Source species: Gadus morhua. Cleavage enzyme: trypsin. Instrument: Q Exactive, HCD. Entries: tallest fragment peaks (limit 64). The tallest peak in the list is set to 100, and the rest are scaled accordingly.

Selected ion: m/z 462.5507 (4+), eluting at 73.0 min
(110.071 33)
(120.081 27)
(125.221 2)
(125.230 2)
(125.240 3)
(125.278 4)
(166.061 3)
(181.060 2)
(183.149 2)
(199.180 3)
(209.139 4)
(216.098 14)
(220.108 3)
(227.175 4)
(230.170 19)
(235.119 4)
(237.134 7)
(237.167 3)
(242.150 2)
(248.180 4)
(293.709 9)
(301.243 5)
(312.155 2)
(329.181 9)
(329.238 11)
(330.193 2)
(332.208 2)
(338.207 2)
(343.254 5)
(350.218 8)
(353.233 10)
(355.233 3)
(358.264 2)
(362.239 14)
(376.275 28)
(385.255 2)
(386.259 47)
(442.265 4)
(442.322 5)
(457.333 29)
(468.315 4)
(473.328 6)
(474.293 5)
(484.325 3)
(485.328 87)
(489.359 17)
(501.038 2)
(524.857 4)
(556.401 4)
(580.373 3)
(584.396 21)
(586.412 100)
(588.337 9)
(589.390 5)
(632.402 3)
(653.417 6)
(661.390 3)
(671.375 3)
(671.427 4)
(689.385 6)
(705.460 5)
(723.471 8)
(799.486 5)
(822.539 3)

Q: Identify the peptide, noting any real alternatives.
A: [TMT6plex]-VGVVSQLLVHPLK[TMT6plex]
Estimated confidence: 0.99
Lower-ranked matches: none close

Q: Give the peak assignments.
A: y1 +K[TMT6plex] (376.275); y2 +L (489.359); y3 +P (586.412); y3²⁺ (293.709); y4 +H (723.471); y4²⁺ (362.239); y5 +V (822.539); y6²⁺ +L (468.315); y7²⁺ +L (524.857); y9²⁺ +SQ (632.402); b1 +[TMT6plex]-V (329.238); b2 +G (386.259); b3 +V (485.328); b4 +V (584.396); b5 +S (671.427); b6 +Q (799.486); y4-H2O (705.460); y8-NH3²⁺ (580.373); b5-H2O (653.417); a1 (301.243); a2 (358.264); a3 (457.333); a4 (556.401); internal LL-CO (199.180); internal VH-CO (209.139); internal SQ (216.098); internal LL (227.175); internal HP (235.119); internal VH (237.134); internal QL (242.150); internal SQL (329.181); internal LVH (350.218); internal QLL (355.233); internal SQLL (442.265); imm H (110.071); cleaved tag (230.170)